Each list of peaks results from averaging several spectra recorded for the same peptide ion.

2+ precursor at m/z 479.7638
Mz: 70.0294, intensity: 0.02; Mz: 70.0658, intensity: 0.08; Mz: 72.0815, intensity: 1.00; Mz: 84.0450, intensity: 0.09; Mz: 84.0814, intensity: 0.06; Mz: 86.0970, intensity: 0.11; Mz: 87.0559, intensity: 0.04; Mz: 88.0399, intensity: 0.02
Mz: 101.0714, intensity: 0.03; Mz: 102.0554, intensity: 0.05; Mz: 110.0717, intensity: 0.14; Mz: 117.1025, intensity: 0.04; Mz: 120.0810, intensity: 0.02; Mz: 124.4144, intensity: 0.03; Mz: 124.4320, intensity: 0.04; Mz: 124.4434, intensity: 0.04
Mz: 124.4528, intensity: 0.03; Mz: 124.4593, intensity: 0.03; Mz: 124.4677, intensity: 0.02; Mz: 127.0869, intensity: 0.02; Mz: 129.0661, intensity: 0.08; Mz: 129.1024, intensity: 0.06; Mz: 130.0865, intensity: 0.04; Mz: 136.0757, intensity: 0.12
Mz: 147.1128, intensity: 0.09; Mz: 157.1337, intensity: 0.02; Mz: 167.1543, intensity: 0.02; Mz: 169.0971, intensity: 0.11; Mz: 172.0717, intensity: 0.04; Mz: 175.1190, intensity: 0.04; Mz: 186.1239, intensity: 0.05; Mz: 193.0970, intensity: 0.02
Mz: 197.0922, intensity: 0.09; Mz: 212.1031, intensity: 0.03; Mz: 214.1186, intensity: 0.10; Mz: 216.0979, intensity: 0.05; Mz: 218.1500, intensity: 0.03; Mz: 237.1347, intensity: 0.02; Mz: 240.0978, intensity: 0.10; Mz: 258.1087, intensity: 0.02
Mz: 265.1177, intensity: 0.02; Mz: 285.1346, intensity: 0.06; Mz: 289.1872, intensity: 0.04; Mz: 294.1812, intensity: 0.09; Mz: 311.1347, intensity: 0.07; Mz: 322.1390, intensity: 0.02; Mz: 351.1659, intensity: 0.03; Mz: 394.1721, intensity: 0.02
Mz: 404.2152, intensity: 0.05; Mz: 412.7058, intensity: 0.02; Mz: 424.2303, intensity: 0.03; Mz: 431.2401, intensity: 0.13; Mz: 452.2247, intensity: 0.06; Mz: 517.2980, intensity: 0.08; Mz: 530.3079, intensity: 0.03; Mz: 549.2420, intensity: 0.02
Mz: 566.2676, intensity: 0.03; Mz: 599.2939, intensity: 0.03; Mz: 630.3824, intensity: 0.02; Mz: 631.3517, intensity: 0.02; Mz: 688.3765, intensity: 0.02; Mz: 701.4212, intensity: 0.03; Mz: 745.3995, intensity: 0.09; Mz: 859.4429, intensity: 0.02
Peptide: EQAIIDAAK
Chance of being right: 99%
Modified residues: none | Chemical formula: C41H71N11O15 | Calculated monoisotopic mass: 957.5131 Da | Share of listed intensity explained: 24% | Cleavages seen: 7 of 8 | Source protein: Sulfofructosephosphate aldolase (yihT, P32141) | Location: 174-182 | Taxon: Escherichia coli | Order taken from the database: E1-Q2
Interpreted peaks: 84.0450 imm. E-H2O; 84.0814 imm. K-NH3; 86.0970 imm. L/I; 88.0399 imm. D; 101.0714 imm. Q; 102.0554 a1; 129.1024 y1-H2O; 130.0865 y1-NH3; 147.1128 y1; 218.1500 y2; 240.0978 b2-H2O; 258.1087 b2; 289.1872 y3; 311.1347 b3-H2O; 404.2152 y4; 517.2980 y5; 630.3824 y6; 701.4212 y7

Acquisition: Species: Escherichia coli. Fragmented by HCD.